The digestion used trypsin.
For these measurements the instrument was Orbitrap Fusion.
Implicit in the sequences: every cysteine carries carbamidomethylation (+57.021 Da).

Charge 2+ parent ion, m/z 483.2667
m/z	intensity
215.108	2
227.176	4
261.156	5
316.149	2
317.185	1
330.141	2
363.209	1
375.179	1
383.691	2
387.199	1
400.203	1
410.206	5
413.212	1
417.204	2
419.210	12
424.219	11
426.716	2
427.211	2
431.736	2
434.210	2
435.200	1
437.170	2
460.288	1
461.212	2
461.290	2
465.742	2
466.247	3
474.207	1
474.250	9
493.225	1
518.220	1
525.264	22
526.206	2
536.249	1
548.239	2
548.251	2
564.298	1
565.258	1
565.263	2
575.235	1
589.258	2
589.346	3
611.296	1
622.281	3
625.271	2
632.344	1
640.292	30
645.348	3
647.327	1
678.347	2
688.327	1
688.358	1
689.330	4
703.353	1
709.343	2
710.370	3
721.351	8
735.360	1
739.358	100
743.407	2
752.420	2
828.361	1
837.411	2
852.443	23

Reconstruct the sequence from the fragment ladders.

Precursor neutral mass is 964.519 Da (m/z 483.2667, charge state 2+).

y series, C-terminal end first, starting from the mass of water plus a proton (19.018):
y 261.156: +242.138 = a gap that fits E + L/I, or K + N (order open)
y 424.219: +163.063 = Y
y 525.264: +101.045 = T
y 640.292: +115.028 = D
y 739.358: +99.066 = V
y 852.443: +113.085 = L/I
Taking the last y ion from MH+ leaves 113.08 = L/I

What the steps support is LLVDTY<242.138>; they leave the rest open. Each L may be isoleucine.

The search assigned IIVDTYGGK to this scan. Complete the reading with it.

GGK weighs 242.138, for the gap of 242.138.
The whole peptide comes to 964.523 Da, against 964.519 measured.

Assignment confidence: near certain, 99%
Fragment matches:
227.176,b2
261.156,y3
316.149,internal VDT
424.219,y4
525.264,y5
622.281,y6-18
640.292,y6
721.351,y7-18
739.358,y7
852.443,y8